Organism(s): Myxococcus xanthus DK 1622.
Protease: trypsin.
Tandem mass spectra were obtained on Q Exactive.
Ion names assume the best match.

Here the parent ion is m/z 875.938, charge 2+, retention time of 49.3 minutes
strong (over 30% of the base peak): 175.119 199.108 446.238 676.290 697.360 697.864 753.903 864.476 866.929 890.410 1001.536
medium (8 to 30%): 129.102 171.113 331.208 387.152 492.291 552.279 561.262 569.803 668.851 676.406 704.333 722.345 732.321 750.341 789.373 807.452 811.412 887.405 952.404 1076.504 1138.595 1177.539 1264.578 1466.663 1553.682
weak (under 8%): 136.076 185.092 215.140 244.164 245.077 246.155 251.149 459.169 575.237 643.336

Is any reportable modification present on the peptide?
None.

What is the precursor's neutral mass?
1749.861 Da [(m/z − 1.00728) × 2].

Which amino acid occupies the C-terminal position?
Arginine, written R.

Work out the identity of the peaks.
  1001.536 y9
  753.903 y14++
  864.476 y8
  866.929 precursor-H2O++
  175.119 y1
  697.864 y13++ isotope
  199.108 internal PT
  697.360 y13++
  171.113 internal LG
  668.851 y12++
  569.803 y10++
  1138.595 y10
  722.345 a7
  676.406 y6
  750.341 b7
  811.412 y15++
  807.452 y7
  492.291 y4
  887.405 b8
  246.155 y2
  245.077 b2

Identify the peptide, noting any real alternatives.
EDLGPTHHGMALFVAR
Assignment confidence: confident

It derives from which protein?
non-specific serine/threonine protein kinase (MXAN_2177, Q1DAC3), residues 55 to 70.

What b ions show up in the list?
b2, b7 and b8.

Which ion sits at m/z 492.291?
m/z 492.291, ion y4, the last 4 residues (FVAR), charge 1+.

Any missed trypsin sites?
Missed cleavages: none.